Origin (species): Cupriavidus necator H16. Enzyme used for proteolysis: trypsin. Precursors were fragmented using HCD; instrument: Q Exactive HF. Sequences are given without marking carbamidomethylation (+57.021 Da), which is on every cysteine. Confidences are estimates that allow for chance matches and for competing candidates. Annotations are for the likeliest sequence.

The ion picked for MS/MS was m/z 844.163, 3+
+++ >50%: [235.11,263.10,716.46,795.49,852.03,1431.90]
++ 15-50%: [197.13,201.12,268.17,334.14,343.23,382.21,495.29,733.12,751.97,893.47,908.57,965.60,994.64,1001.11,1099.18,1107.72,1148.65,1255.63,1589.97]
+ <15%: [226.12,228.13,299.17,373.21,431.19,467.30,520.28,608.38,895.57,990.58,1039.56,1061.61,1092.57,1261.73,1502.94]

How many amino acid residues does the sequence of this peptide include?
24 residues in total.

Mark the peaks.
y3 343.23 | y8 895.57 | y9 994.64 | y10 1107.72 | y13 1431.90 | y13^2 716.46 | y14 1502.94 | y14^2 751.97 | y15 1589.97 | y15^2 795.49 | y16^2 852.03 | y17^2 908.57 | y18^2 965.60 | y19^2 1001.11 | y21^2 1099.18 | y21^3 733.12 | b2 263.10 | b3 334.14 | b4 431.19 | a2 235.11 | int. PV 197.13 | int. LS 201.12 | int. PQ 226.12 | int. NI 228.13 | int. APV 268.17 | int. ANI 299.17 | int. PVAN 382.21 | int. PVANI 495.29 | int. PVANIL 608.38

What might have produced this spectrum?
DFAPVANILSAPQVLVVRPSLPVK
Match probability: 99%
Likely interfering peptide: LILSGFHEAALAAFGAAPYIFPEK (3+, m/z 845.12): y3 373.21 | y4 520.28 | y7 893.47 | b10 1039.56 | y10 1092.57